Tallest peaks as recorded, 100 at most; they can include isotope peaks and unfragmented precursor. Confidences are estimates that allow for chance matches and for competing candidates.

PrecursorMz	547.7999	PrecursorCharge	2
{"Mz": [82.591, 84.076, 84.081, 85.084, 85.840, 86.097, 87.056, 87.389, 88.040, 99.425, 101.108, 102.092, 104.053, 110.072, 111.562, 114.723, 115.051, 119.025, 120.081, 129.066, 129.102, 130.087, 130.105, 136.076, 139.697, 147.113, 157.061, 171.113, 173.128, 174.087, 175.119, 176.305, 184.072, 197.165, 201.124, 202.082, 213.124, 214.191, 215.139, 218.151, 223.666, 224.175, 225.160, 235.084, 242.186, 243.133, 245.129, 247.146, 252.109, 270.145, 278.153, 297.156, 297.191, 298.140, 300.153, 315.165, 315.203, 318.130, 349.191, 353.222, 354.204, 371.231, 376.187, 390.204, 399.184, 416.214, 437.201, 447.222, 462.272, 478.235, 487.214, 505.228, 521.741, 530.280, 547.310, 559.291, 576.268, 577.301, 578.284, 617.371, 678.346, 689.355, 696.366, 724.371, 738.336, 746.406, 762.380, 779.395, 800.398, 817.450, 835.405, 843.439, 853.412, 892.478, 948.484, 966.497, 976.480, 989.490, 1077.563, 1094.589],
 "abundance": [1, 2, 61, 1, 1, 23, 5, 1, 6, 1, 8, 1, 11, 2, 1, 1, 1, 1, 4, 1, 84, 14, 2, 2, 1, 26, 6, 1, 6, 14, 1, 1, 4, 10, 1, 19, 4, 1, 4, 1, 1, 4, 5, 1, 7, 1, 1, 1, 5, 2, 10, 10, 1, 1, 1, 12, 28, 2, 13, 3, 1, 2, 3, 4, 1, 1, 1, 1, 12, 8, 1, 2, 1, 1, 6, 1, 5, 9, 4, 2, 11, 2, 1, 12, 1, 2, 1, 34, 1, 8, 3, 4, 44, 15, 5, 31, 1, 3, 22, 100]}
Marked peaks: 147.113 (y1), 278.153 (y2), 349.191 (y3), 478.235 (y4), 577.301 (y5), 724.371 (y6), 853.412 (y7), 966.497 (y8), 242.186 (b2), 371.231 (b3), 617.371 (b5), 746.406 (b6), 817.450 (b7), 948.484 (b8), 129.102 (y1-H2O), 130.087 (y1-NH3), 559.291 (y5-H2O), 835.405 (y7-H2O), 224.175 (b2-H2O), 225.160 (b2-NH3), 353.222 (b3-H2O), 354.204 (b3-NH3), 101.108 (a1), 214.191 (a2), 1094.589 (p), 300.153 (internal VEA), 376.187 (internal EFV), 390.204 (internal LEF), 447.222 (internal FVEA), 505.228 (internal EFVE), 84.081 (immonium K-NH3), 86.097 (immonium L/I), 104.053 (immonium M), 120.081 (immonium F), 85.084 (immonium K-NH3 13C), 130.105 (y1-H2O 13C)
Hits:
#1 KLEFVEAMK - 99%
Mods: none | Formula: C50H83N11O14S | Monoisotopic mass: 1093.5842 Da | Mass error: +1.0 ppm | Bond coverage: 8 of 8 | Order not shown by the fragments: none

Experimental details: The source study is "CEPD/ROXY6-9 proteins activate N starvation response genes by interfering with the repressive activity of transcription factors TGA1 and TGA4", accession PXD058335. The sample material stems from Arabidopsis thaliana. Enzymatic digestion was performed using trypsin. The spectra were recorded on Q Exactive HF. The peak lists were processed by MaxQuant, which moves fragments of known charge to their 1+ m/z.